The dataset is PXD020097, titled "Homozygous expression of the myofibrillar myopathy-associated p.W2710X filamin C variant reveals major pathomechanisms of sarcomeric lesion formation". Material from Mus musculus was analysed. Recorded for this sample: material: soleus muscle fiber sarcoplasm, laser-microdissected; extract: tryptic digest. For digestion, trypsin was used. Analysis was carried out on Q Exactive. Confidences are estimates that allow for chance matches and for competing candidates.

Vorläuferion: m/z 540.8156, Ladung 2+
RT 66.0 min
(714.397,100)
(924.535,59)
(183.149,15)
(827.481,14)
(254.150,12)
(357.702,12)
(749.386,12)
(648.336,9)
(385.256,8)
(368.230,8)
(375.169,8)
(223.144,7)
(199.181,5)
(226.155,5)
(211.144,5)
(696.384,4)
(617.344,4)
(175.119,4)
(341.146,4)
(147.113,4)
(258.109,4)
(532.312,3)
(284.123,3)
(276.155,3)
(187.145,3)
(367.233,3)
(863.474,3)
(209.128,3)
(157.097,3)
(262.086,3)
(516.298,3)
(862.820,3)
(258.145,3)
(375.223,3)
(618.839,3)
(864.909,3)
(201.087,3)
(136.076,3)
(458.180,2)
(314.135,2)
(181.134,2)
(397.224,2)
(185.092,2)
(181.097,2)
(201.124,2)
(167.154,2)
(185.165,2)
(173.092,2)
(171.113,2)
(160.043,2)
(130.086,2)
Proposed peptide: (+57.02)-VPIPTMPIR (highly likely, 85%)
PTMs: carbamidomethylation on the N-terminus; Elemental formula: C49H85N13O12S; Calculated monoisotopic mass: 1079.6161 Da; Bonds covered: 7 of 8; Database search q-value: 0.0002; Source protein: Titin (Ttn, A2ASS6); Residues: 9830-9838; Precursor neutral mass: 1079.617 Da; Stretches of unproven order: P7-I8
Assignments: {"714.397": "y6", "924.535": "y8", "183.149": "internal-PI-CO", "827.481": "y7", "254.150": "b2", "357.702": "y6++", "385.256": "y3", "368.230": "y3-NH3", "226.155": "a2", "211.144": "internal-PI", "617.344": "y5", "175.119": "y1", "367.233": "b3", "157.097": "b1", "516.298": "y4"}